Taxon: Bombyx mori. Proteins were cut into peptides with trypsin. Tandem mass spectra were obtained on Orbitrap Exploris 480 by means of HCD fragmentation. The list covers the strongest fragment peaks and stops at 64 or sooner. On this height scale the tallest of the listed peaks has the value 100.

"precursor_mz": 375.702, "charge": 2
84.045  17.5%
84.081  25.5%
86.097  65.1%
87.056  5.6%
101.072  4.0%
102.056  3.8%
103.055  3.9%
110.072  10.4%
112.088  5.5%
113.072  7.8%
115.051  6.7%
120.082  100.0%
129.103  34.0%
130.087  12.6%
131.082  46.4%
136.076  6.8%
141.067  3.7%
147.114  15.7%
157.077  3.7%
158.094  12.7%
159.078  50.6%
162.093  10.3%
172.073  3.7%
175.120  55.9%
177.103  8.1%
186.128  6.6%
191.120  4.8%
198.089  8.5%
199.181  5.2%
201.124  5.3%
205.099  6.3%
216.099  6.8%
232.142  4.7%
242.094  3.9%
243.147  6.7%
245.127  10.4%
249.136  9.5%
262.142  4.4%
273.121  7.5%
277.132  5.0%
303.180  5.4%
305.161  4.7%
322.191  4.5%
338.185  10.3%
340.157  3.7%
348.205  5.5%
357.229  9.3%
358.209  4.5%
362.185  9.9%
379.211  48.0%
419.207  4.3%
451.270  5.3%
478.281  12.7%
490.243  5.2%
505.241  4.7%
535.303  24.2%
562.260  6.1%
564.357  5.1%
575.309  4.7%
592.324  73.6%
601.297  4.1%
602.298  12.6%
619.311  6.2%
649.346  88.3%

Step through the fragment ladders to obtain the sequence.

The precursor at m/z 375.702, charge 2+, has a neutral mass of 749.389 Da.

y series (read from the C-terminus; start 19.018, water plus a proton):
y1 175.120: +156.102 = R
y2 322.191: +147.071 = F
y3 379.211: +57.020 = G
y4 478.281: +99.070 = V
y5 535.303: +57.022 = G
y6 592.324: +57.021 = G
y7 649.346: +57.022 = G
The gap from the last y ion to the whole peptide (MH+) is 101.05, which corresponds to T

Reading the b ions from the N-terminus, with a proton (1.007) as the start:
b2 159.078: +158.071 = a gap (could be A + S, or G + T, in either order)
b3 216.099: +57.021 = G
b4 273.121: +57.022 = G

With a calculated mass of 749.382 Da, TGGGVGFR is the matched peptide.

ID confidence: near certain, 99%
Ions assigned:
87.056,int(GG-CO)
112.088,Imm-R-NH3
115.051,int(GG)
120.082,Imm-F
131.082,a2
141.067,b2-H2O
158.094,y1-NH3
159.078,b2
172.073,int(GGG)
175.120,y1
177.103,int(GF-CO)
198.089,b3-H2O
205.099,int(GF)
216.099,b3
245.127,a4
273.121,b4
305.161,y2-NH3
322.191,y2
362.185,y3-NH3
379.211,y3
478.281,y4
535.303,y5
592.324,y6
649.346,y7